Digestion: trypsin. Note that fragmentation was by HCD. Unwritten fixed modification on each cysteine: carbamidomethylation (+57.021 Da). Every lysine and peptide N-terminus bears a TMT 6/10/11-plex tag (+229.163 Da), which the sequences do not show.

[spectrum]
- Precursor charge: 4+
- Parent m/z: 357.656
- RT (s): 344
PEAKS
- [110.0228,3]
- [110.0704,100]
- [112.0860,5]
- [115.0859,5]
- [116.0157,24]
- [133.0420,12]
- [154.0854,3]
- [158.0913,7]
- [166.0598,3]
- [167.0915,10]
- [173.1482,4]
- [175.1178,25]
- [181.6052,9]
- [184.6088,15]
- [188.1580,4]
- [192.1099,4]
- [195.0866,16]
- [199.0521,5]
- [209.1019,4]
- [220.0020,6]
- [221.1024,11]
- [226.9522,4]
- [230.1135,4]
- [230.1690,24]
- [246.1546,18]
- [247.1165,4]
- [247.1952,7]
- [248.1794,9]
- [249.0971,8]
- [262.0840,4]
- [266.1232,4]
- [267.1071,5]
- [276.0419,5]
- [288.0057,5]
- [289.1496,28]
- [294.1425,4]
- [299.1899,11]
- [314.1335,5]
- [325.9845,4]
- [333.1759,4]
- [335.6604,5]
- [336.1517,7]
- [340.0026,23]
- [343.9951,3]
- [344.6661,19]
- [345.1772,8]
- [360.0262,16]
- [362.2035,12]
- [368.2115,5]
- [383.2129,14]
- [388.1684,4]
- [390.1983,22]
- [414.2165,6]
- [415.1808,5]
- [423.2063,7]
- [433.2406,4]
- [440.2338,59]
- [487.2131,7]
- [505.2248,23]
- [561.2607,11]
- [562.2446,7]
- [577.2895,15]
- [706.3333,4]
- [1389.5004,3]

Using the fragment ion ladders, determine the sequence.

Given a precursor m/z of 357.656 and a charge of 4+, the neutral mass equals 1426.595 Da.

Here is the y series, read from the C-terminus and starting from water plus a proton (19.018):
y1 175.1178: +156.1000 = R
y2 246.1546: +71.0368 = A
y3 383.2129: +137.0583 = H
y4 440.2338: +57.0209 = G
y5 577.2895: +137.0557 = H
y6 706.3333: +129.0438 = E
How far from the last y ion to MH+? 721.27 = an unread stretch

b ladder, starting at 1.007 for a proton, read from the N-terminus:
b1 390.1983: +389.1910 = C(+57.02) with the terminal +229.16
b2 505.2248: +115.0265 = D
b3 562.2446: +57.0198 = G

The complement of y 706.3333 lies 160.03 from b 562.2446: C(+57.02)

The matching sequence is CDGCEHGHAR, which has a calculated mass of 1426.603 Da.

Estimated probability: 99%
Marked peaks:
- Imm-H, 110.0704
- y4, 440.2338
- y5^2, 289.1496
- y1, 175.1178
- whole tag, 230.1690
- b2, 505.2248
- b1, 390.1983
- y6-H2O^2, 344.6661
- y2, 246.1546
- HG internal, 195.0866
- y5, 577.2895
- y3, 383.2129
- Imm-C(cam), 133.0420
- a1, 362.2035
- HG-CO internal, 167.0915
- EH-H2O internal, 249.0971
- y4-NH3, 423.2063
- b3, 562.2446
- b2-H2O, 487.2131
- y1-NH3, 158.0913
- EH internal, 267.1071
- Imm-R-NH3, 112.0860
- y3^2, 192.1099
- GHA internal, 266.1232
- HA internal, 209.1019
- y6, 706.3333